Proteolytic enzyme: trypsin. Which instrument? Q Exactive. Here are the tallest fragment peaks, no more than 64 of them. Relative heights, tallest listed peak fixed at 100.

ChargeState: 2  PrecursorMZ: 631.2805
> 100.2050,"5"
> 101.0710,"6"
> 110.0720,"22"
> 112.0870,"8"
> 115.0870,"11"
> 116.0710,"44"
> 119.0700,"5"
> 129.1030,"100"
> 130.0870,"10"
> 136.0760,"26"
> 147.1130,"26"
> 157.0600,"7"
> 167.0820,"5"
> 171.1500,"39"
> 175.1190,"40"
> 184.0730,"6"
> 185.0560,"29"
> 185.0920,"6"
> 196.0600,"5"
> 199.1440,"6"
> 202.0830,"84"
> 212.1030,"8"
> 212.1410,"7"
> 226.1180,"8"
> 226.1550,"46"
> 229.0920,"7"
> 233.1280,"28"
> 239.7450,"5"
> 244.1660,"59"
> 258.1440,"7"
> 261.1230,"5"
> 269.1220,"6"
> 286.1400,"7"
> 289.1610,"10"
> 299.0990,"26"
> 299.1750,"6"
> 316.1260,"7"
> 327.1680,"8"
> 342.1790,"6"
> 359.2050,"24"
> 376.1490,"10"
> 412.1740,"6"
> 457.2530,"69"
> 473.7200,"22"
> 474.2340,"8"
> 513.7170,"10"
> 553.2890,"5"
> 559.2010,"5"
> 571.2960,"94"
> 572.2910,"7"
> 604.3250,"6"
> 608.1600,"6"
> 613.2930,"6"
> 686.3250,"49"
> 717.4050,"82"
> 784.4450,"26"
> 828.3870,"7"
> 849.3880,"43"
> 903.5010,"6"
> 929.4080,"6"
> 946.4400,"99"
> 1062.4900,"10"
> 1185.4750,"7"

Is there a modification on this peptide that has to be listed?
No modification to report.

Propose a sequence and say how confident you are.
SNNPYDNPANR, probability 99%

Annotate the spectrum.
- 946.4400: y8
- 571.2960: y5
- 202.0830: b2
- 457.2530: y4
- 686.3250: y6
- 849.3880: y7
- 175.1190: y1
- 185.0560: b2-NH3
- 233.1280: int(PY-CO)
- 299.0990: b3-NH3
- 136.0760: immonium Y
- 473.7200: y8++
- 289.1610: y2
- 376.1490: int(PYD)
- 112.0870: immonium R-NH3
- 212.1030: int(NP)
- 229.0920: int(NN)
- 316.1260: b3
- 184.0730: b2-H2O
- 929.4080: y8-NH3
- 261.1230: int(PY)